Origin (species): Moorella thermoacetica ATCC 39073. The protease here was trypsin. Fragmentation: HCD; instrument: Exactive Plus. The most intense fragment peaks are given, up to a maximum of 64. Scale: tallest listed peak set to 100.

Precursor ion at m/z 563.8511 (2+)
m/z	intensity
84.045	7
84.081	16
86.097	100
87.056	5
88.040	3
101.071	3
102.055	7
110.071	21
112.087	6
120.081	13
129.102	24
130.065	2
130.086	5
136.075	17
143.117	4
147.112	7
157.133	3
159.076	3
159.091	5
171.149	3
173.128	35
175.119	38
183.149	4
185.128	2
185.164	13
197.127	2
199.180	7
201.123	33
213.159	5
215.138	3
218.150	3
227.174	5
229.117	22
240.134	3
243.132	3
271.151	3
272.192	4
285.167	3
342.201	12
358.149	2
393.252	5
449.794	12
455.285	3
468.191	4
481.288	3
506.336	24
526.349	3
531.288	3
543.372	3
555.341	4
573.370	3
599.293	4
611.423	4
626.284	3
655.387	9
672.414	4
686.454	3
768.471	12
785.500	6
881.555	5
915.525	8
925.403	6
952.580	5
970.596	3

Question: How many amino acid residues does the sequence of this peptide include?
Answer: 9 residues.

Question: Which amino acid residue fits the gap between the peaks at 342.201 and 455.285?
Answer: With a residue mass of 113.084, leucine or isoleucine (L/I) matches the gap of 113.084.

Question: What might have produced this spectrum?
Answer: DIILEVLRR [secure, 99%]

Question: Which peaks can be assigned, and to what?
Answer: 175.119 [y1], 543.372 [y4], 272.192 [y4²⁺], 672.414 [y5], 785.500 [y6], 393.252 [y6²⁺], 449.794 [y7²⁺], 506.336 [y8²⁺], 229.117 [b2], 342.201 [b3], 455.285 [b4], 952.580 [b8], 526.349 [y4-NH3], 655.387 [y5-NH3], 768.471 [y6-NH3], 881.555 [y7-NH3], 88.040 [a1], 201.123 [a2], 555.341 [prec-NH3²⁺], 185.164 [VL-CO internal], 199.180 [II-CO internal], 213.159 [VL internal], 215.138 [LE-CO internal], 227.174 [II internal], 243.132 [LE internal], 84.045 [immonium E-H2O], 86.097 [immonium L/I], 102.055 [immonium E], 112.087 [immonium R-NH3]

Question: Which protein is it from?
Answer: Aconitase (Moth_1882, Q2RHA7), residues 173 to 181; number of other genes with the same peptide: 1.

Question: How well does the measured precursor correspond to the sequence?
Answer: Theory gives m/z 563.8508; the error is then +0.6 ppm.

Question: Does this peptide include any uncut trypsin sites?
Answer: The sequence shows 1: after R8.

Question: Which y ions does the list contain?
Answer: y1, y4, y5, y6, y7 and y8.